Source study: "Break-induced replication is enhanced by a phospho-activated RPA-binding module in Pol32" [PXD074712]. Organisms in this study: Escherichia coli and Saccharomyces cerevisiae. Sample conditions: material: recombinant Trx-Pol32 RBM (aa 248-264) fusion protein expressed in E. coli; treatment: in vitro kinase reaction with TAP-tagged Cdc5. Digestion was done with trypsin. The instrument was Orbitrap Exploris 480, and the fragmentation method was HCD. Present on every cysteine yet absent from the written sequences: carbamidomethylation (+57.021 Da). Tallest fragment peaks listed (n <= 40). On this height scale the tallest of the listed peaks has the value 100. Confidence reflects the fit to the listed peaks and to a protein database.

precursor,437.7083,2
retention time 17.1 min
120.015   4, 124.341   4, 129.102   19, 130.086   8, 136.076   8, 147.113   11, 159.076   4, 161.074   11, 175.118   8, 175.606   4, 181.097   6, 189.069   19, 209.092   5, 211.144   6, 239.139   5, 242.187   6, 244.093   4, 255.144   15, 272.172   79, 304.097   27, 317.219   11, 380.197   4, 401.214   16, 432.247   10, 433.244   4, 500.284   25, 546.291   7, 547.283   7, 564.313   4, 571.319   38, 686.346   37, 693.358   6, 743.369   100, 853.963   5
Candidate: MGDAVEPR
Confidence: almost certain
Molecular formula: C35H59N11O13S; Explained intensity: 72%; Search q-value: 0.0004
Fragment ions: 743.369 is y7+; 272.172 is y2+; 571.319 is y5+; 686.346 is y6+; 304.097 is b3+; 500.284 is y4+; 189.069 is b2+; 401.214 is y3+; 255.144 is y2-NH3+; 161.074 is a2+; 175.118 is y1+; 244.093 is internal-GDA